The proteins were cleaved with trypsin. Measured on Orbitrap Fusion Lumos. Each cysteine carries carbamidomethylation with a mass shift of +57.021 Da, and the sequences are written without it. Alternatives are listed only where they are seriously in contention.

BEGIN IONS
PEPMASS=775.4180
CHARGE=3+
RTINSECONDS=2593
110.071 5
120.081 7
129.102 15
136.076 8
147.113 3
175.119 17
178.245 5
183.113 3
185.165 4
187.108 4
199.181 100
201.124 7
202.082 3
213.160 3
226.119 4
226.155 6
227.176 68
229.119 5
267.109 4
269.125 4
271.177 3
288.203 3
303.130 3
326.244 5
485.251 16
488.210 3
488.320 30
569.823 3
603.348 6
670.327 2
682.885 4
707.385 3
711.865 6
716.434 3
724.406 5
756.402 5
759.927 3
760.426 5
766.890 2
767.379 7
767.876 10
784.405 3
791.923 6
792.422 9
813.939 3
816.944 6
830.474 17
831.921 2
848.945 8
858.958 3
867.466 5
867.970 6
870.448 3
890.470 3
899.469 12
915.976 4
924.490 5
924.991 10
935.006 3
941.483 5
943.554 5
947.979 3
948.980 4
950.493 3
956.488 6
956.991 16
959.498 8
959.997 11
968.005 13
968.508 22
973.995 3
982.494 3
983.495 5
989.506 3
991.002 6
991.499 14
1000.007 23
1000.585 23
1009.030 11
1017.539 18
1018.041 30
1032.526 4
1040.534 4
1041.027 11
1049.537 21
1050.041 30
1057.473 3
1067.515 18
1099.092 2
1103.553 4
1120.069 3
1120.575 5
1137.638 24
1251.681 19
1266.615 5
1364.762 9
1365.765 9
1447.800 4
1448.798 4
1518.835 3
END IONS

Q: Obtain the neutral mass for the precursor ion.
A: Computed: 2323.232 Da. Method: (m/z − 1.00728) × 3.

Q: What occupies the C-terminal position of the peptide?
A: The residue is arginine (R).

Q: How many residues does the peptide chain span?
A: It has 21 residues.

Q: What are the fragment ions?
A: 175.119 [y1 +R]; 288.203 [y2 +I]; 488.320 [y4 +SI]; 603.348 [y5 +D]; 716.434 [y6 +L]; 830.474 [y7 +N]; 943.554 [y8 +I]; 1000.585 [y9 +G]; 1137.638 [y10 +H]; 1251.681 [y11 +N]; 1364.762 [y12 +L]; 682.885 [y12++]; 756.402 [y13++ +M[Oxidation]]; 791.923 [y14++ +A]; 848.945 [y15++ +N]; 899.469 [y16++ +T]; 956.488 [y17++ +N]; 1000.007 [y18++ +S]; 1049.537 [y19++ +V]; 227.176 [b2 +LI]; 326.244 [b3 +V]; 271.177 [y2-NH3]; 1447.800 [y13-CH4SO]; 1518.835 [y14-CH4SO]; 759.927 [y14-CH4SO++]; 816.944 [y15-CH4SO++]; 867.466 [y16-CH4SO++]; 890.470 [y16-H2O++]; 924.490 [y17-CH4SO++]; 947.979 [y17-NH3++]; 968.005 [y18-CH4SO++]; 991.002 [y18-H2O++]; 991.499 [y18-NH3++]; 1017.539 [y19-CH4SO++]; 1040.534 [y19-H2O++]; 1041.027 [y19-NH3++]; 724.406 [b7-H2O]; 199.181 [a2]; 183.113 [internal SI-H2O]; 185.165 [internal IV-CO]; 187.108 [internal VS]; 201.124 [internal SI]; 202.082 [internal SN]; 213.160 [internal IV]; 229.119 [internal LD]; 303.130 [internal SNT]; 110.071 [immonium H]; 760.426 [y14-CH4SO++ 13C]; 792.422 [y14++ 13C]; 867.970 [y16-CH4SO++ 13C]; 924.991 [y17-CH4SO++ 13C]; 968.508 [y18-CH4SO++ 13C]; 1018.041 [y19-CH4SO++ 13C]; 1050.041 [y19++ 13C]; 1365.765 [y12 13C]; 1448.798 [y13-CH4SO 13C]

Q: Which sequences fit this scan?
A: LIVSNTNAM[Oxidation]LNHGINLDSIIR, firm, 99%

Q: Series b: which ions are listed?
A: b2 and b3.

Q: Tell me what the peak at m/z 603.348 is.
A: The peak at m/z 603.348 belongs to y5, i.e. the last 5 residues (DSIIR), charge 1+.

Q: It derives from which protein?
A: Uncharacterized protein (CTI16_08635, A0A0H5B4E1), residues 121 to 141 (not unique: other genes encoding it, 1).